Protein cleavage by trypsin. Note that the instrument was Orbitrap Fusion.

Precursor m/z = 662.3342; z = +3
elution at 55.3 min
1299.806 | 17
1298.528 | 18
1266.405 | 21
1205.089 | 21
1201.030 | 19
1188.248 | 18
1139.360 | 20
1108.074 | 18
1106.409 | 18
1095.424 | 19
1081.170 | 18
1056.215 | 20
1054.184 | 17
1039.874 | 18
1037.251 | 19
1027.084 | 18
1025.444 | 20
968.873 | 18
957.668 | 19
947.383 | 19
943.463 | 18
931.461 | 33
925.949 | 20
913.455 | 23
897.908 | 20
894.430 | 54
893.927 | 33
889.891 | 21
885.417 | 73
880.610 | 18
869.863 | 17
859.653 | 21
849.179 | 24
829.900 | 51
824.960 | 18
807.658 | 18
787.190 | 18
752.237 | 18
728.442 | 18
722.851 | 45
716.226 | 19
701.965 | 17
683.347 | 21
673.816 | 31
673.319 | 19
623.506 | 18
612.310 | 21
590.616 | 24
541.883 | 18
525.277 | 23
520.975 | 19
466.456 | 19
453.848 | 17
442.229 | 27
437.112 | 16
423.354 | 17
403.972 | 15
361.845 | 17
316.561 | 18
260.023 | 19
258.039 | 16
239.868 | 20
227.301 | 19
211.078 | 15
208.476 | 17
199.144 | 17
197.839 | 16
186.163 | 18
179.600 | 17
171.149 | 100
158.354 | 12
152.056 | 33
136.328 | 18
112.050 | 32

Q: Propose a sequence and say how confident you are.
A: VVQDVVYNHTFASGPHSK, confident

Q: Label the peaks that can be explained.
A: a2 = 171.149 | y16-NH3^2+ = 885.417 | y16^2+ isotope = 894.430 | y15^2+ = 829.900 | y13^2+ = 722.851 | y9 = 931.461 | y16^2+ = 893.927 | y12^2+ isotope = 673.816 | b4 = 442.229 | y9-H2O = 913.455 | y5 = 525.277 | y6 = 612.310 | y7 = 683.347 | y12^2+ = 673.319 | y17^2+ = 943.463 | b2 = 199.144

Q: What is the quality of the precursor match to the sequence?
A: m/z calculated: 662.3340. Resulting error: +0.2 ppm.

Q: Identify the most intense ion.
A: That peak, m/z 171.149, is a2: the first 2 residues (VV), charge 1+, minus CO.